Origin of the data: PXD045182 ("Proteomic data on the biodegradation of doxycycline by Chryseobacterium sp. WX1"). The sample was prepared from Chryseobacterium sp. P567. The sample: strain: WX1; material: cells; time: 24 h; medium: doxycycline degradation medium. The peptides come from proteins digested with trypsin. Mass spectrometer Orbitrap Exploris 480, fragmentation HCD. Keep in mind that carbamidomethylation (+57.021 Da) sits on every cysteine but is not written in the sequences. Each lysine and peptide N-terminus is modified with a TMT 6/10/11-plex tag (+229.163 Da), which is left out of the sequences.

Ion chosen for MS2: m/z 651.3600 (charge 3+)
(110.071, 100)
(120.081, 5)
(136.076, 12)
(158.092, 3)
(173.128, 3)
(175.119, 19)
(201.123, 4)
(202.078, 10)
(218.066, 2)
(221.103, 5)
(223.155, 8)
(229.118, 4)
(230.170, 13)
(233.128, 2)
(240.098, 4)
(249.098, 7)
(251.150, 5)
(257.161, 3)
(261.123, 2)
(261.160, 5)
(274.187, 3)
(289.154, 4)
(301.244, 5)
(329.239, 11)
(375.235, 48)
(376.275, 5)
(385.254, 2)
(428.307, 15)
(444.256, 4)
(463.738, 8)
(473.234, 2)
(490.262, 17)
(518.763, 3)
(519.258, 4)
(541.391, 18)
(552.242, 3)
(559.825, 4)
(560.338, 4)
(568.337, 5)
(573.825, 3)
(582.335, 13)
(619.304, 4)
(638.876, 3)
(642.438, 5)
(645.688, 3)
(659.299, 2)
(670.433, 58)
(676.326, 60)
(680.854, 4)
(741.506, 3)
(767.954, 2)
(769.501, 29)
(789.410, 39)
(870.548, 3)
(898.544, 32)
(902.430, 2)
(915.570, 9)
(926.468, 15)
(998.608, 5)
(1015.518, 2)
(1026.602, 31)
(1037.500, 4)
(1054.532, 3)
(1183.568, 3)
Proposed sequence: VVLEVEQHIGEDTVR [confident]
Modifications: only the fixed ones; Calculated monoisotopic mass: 1951.0577 Da; Precursor error: +0.2 ppm; Share of listed intensity explained: 86%; Backbone bonds with an ion: 14 of 14; Measured neutral mass: 1951.058 Da; Order not fixed by the main ion series: none
Assignments:
(110.071, 100) <immonium H>
(120.081, 5) <?>
(136.076, 12) <?>
(158.092, 3) <y1-NH3>
(173.128, 3) <int. TV-CO>
(175.119, 19) <y1>
(201.123, 4) <int. TV>
(202.078, 10) <?>
(218.066, 2) <?>
(221.103, 5) <?>
(223.155, 8) <int. HI-CO>
(229.118, 4) <int. EV>
(230.170, 13) <intact tag>
(233.128, 2) <?>
(240.098, 4) <?>
(249.098, 7) <?>
(251.150, 5) <int. HI>
(257.161, 3) <y2-NH3>
(261.123, 2) <?>
(261.160, 5) <?>
(274.187, 3) <y2>
(289.154, 4) <?>
(301.244, 5) <a1>
(329.239, 11) <b1>
(375.235, 48) <y3>
(376.275, 5) <?>
(385.254, 2) <?>
(428.307, 15) <b2>
(444.256, 4) <?>
(463.738, 8) <y8 2+>
(473.234, 2) <y4-NH3>
(490.262, 17) <y4>
(518.763, 3) <y9-H2O 2+>
(519.258, 4) <y9-NH3 2+>
(541.391, 18) <b3>
(552.242, 3) <?>
(559.825, 4) <?>
(560.338, 4) <?>
(568.337, 5) <?>
(573.825, 3) <b8-NH3 2+>
(582.335, 13) <b8 2+>
(619.304, 4) <y5>
(638.876, 3) <b9 2+>
(642.438, 5) <a4>
(645.688, 3) <precursor-NH3 3+>
(659.299, 2) <y6-NH3>
(670.433, 58) <b4>
(676.326, 60) <y6>
(680.854, 4) <?>
(741.506, 3) <a5>
(767.954, 2) <?>
(769.501, 29) <b5>
(789.410, 39) <y7>
(870.548, 3) <a6>
(898.544, 32) <b6>
(902.430, 2) <?>
(915.570, 9) <?>
(926.468, 15) <y8>
(998.608, 5) <a7>
(1015.518, 2) <?>
(1026.602, 31) <b7>
(1037.500, 4) <y9-NH3>
(1054.532, 3) <y9>
(1183.568, 3) <y10>